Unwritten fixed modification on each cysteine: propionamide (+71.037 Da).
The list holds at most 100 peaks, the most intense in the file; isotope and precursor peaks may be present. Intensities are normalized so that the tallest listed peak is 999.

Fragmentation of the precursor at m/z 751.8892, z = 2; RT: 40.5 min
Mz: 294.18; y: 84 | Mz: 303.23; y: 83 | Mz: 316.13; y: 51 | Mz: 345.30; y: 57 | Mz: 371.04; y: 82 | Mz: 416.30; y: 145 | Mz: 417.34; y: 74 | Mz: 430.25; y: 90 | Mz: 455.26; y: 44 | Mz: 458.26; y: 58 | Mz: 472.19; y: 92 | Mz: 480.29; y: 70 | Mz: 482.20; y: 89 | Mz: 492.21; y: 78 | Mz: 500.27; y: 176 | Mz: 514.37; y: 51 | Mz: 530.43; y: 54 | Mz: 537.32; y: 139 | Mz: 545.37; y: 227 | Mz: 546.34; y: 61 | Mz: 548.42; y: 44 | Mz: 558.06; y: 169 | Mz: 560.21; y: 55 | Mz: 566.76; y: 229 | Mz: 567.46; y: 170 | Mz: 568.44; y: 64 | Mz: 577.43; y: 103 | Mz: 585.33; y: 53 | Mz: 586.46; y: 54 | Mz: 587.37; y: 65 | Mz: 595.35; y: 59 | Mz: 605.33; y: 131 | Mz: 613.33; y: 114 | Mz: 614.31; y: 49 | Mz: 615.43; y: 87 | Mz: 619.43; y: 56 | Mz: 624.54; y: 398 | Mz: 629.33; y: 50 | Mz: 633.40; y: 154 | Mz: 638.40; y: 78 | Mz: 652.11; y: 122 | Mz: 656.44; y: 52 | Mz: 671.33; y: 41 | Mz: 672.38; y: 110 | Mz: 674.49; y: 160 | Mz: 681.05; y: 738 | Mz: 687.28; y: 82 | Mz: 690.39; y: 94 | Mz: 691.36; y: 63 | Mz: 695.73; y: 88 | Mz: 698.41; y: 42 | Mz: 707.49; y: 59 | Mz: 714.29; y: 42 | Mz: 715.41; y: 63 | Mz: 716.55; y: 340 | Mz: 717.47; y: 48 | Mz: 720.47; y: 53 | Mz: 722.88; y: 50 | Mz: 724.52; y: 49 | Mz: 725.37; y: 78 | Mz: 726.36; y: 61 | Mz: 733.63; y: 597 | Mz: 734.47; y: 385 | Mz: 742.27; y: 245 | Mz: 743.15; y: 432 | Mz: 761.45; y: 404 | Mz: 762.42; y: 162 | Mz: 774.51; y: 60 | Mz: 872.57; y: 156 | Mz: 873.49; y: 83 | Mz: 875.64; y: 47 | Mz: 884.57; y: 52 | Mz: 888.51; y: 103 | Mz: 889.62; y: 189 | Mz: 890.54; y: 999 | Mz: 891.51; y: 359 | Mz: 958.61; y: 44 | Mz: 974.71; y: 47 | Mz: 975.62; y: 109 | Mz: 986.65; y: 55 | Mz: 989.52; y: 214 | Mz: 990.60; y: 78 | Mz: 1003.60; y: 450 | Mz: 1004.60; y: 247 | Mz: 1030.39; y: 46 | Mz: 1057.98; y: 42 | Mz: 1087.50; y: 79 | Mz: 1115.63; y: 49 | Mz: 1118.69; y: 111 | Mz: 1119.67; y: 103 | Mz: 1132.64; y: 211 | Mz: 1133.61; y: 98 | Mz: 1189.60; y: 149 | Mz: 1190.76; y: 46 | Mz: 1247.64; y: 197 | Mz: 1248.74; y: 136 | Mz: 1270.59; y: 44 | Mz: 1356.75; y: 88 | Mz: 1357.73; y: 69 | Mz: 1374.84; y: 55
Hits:
#1 AALDEIESEEIRK: 0.99
Mods: none
Elemental formula: C63H107N17O25
Theoretical neutral mass: 1501.7624 Da
Mass error: +1.0 ppm
Matched intensity: 53%
Cleavages seen: 12 of 12
Residues whose order the peaks leave open: none
Marked peaks: y2 (303.23), y3 (416.30), a5 (472.19), b5-H2O (482.20), b5 (500.27), y4 (545.37), y4 isotope (546.34), y9^2+ (566.76), a6 (585.33), b6-H2O (595.35), b6 (613.33), b6 isotope (614.31), y10^2+ (624.54), y5-H2O (656.44), y5 (674.49), y11^2+ (681.05), y12^2+ (716.55), b7-H2O (724.52), parent-H2O^2+ (743.15), y6 (761.45), y6 isotope (762.42), y7 (890.54), y7 isotope (891.51), b9 (958.61), y8 (1003.60), y8 isotope (1004.60), b10 (1087.50), y9-NH3 (1115.63), y9 (1132.64), y9 isotope (1133.61), y10 (1247.64), y10 isotope (1248.74), b12 (1356.75), b12 isotope (1357.73)

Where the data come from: Sample details: run type: fraction series; organism: Methanosaeta and Candidatus Velamenicoccus archaeovorus (enrichment culture); material: cells; medium: methanogenic medium with limonene as carbon source; extract: 10 000 S pellet (10kS cells); fraction: gel slice 04. Peptides were generated by digestion with trypsin. Run on LTQ Orbitrap Velos, fragmented with CID. Fragment m/z values are accurate only to about 0.5.